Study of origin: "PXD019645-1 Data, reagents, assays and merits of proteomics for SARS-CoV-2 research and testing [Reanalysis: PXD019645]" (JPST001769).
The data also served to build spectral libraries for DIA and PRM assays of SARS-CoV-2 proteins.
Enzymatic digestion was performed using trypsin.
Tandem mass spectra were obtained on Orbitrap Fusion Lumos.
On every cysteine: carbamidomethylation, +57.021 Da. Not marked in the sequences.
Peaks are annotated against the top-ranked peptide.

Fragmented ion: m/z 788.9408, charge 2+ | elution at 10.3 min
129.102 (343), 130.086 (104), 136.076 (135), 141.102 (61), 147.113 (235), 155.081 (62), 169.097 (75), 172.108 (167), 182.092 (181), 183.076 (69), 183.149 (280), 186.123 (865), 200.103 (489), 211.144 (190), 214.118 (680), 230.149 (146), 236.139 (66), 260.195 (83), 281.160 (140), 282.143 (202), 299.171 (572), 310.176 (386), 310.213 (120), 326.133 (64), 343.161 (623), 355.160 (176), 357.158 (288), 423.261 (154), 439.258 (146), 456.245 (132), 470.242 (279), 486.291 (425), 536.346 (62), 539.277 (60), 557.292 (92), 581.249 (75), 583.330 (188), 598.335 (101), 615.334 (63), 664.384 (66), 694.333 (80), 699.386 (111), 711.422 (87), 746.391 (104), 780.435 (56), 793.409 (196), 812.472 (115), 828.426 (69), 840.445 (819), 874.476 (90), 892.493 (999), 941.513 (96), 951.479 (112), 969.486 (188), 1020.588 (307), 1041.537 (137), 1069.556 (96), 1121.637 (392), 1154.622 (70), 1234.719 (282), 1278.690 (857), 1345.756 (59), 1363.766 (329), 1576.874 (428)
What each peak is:
y1 147.113
y2 310.176
y3 423.261
y4 536.346
y7 892.493
y8 1020.588
y9 1121.637
y10 1234.719
y11 1363.766
b2 214.118
b3 343.161
b4 456.245
b5 557.292
b9 1041.537
b10 1154.622
y1-H2O 129.102
y1-NH3 130.086
y11-H2O 1345.756
b3-NH3 326.133
b5-H2O 539.277
a2 186.123
precursor 1576.874
internal-TK 230.149
internal-PMQ 357.158
internal-PMQI 470.242
internal-PMQIL 583.330
internal-PMQILY 746.391
immonium Y 136.076
Top hit: NVELTKPMQILYK 0.99
Modified residues: none
Calculated monoisotopic mass: 1575.8695 Da
Mass error: -1.5 ppm
Matched intensity: 54%
Precursor neutral mass: 1575.867 Da